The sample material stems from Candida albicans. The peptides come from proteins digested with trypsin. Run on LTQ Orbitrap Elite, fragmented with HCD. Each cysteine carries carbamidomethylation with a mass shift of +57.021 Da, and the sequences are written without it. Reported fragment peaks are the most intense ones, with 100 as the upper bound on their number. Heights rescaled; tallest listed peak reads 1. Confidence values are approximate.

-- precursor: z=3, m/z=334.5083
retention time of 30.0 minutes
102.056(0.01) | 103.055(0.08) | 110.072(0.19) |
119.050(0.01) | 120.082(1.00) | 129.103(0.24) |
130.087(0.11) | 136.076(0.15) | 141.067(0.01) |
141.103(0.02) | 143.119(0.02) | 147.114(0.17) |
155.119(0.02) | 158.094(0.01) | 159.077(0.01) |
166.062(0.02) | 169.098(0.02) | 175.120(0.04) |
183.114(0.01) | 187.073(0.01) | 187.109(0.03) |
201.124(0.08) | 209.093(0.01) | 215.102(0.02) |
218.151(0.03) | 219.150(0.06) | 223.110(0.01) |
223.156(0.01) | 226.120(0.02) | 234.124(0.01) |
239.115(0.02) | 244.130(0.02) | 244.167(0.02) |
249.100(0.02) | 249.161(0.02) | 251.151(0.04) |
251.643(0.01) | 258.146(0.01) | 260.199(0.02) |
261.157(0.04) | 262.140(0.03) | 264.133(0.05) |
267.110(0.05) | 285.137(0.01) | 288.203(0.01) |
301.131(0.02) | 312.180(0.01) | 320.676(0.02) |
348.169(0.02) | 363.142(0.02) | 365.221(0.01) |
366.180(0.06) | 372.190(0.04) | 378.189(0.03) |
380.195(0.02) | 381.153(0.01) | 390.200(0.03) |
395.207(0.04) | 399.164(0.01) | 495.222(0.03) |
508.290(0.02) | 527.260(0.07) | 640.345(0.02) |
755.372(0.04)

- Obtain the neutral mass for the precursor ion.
  Subtract 1.00728 from the m/z and multiply the result by 3: 1000.503 Da.

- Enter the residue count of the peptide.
  Residues: 8.

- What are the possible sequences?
  FVDLHENK (firm)

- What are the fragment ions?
  imm(E) at 102.06, imm(H) at 110.07, imm(F) at 120.08, y1-H2O at 129.10, y1-NH3 at 130.09, y1 at 147.11, int. VD-CO at 187.11, int. VD at 215.10, a2 at 219.15, int. LH-CO at 223.16, int. HE-CO at 239.12, y2-NH3 at 244.13, int. HE-H2O at 249.10, int. LH at 251.15, y2 at 261.16, y4²⁺ at 264.13, int. HE at 267.11, y5²⁺ at 320.68, int. HEN-H2O at 363.14, int. DLH at 366.18, y3-H2O at 372.19, y6²⁺ at 378.19, int. LHE at 380.20, int. HEN at 381.15, y3 at 390.20, int. DLHE at 495.22, y4 at 527.26, y5 at 640.35, y6 at 755.37

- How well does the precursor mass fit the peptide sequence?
  The theoretical m/z is 334.5065, which gives an error of +5.3 ppm.

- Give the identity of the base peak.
  At m/z 120.082: imm(F), corresponding to the immonium ion of phenylalanine.